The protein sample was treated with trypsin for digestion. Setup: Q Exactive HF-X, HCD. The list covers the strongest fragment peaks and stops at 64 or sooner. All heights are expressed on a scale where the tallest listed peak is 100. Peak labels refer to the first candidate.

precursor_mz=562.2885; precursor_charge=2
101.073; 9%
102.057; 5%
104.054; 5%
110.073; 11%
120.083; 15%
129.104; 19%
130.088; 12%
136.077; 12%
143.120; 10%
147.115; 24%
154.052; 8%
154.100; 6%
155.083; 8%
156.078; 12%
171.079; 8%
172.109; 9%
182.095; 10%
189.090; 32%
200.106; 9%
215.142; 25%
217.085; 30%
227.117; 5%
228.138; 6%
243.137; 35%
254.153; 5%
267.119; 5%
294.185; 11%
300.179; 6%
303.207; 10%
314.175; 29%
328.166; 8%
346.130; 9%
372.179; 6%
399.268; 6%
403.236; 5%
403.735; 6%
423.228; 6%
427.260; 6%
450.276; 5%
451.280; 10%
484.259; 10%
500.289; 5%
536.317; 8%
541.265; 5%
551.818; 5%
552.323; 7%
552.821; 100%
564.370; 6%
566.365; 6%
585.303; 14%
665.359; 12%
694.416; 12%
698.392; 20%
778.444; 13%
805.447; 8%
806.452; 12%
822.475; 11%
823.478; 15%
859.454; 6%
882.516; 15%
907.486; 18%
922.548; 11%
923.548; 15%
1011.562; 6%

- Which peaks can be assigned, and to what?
  147.12: y1 +K, 294.19: y2 +F, 423.23: y3 +E, 536.32: y4 +I, 665.36: y5 +E, 778.44: y6 +I, 907.49: y7 +E, 217.09: b2 +SE, 346.13: b3 +E, 129.10: y1-H2O, 130.09: y1-NH3, 189.09: a2, 372.18: internal-EEI, 102.06: imm E, 120.08: imm F

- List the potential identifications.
  1. SEEIEIEFK 0.99

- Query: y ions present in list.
  y1, y2, y3, y4, y5, y6 and y7.